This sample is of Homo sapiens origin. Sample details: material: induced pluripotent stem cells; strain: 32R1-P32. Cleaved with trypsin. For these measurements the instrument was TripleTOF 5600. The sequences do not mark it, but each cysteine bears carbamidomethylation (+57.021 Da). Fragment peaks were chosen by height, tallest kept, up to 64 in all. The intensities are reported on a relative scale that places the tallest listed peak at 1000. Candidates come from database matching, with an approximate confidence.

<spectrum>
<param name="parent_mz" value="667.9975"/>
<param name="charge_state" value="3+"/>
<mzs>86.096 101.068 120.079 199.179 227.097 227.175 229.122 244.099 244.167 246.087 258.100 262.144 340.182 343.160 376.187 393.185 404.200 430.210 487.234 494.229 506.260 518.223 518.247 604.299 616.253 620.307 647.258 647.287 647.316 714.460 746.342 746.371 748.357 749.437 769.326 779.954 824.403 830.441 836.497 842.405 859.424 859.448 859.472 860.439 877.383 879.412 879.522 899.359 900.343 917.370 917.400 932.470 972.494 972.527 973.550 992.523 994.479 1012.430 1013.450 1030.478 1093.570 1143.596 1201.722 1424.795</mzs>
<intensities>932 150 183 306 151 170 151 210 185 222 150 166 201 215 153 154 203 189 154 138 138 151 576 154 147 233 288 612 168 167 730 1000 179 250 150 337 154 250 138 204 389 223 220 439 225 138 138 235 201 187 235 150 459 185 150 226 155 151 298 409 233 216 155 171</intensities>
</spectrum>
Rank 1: GMGMNSPELLLLVENCPK, probability 0.99
Mods: only the fixed ones
Molecular formula: C85H144N22O27S3
Precursor error: -1.3 ppm
Matched intensity: 36%
Bond coverage: 10 of 17
Fragment assignments:
ion	m/z
y2 +PK	244.17
y3 +C	404.20
y4 +N	518.25
y5 +E	647.29
y6 +V	746.34
y7 +L	859.42
y8 +L	972.53
y12	1424.80
b3 +GMG	246.09
b9	917.40
b10 +L	1030.48
y7-17	842.41
b9-18	899.36
b9-17	900.34
b10-17	1013.45
immonium L/I	86.10